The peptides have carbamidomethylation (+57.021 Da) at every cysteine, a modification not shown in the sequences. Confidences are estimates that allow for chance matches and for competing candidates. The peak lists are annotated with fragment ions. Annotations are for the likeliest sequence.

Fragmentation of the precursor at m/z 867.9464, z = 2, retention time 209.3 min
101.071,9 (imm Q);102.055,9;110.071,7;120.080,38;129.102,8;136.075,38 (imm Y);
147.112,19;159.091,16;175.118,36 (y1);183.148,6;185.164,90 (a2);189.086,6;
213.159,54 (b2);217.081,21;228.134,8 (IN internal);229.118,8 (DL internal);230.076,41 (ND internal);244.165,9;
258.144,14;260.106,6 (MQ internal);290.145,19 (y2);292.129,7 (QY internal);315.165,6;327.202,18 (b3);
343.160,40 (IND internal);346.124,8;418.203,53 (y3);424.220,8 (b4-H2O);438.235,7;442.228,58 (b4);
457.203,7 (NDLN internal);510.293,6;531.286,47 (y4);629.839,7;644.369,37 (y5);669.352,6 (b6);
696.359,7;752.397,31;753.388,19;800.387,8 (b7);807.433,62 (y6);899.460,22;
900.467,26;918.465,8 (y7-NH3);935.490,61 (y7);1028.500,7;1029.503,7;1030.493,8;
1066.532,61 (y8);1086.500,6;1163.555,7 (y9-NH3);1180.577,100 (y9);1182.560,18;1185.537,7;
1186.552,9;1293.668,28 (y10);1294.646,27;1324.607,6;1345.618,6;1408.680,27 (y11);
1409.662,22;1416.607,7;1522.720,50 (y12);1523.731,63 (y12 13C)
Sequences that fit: {"VINDLNMQYLIQDR": "99%"}
Mods: none | Molecular formula: C75H123N21O24S | Calculated mass: 1733.8771 Da | Intensity explained: 72% | Taxon: Homo sapiens | Observed mass: 1733.878 Da | Residues the ladder does not order: V1-I2

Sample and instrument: Sample source (organism): Homo sapiens. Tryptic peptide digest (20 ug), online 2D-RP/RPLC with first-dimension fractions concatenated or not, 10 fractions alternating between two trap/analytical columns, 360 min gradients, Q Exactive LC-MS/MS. Sample conditions: fraction: 02. Ion dissociation was performed by HCD.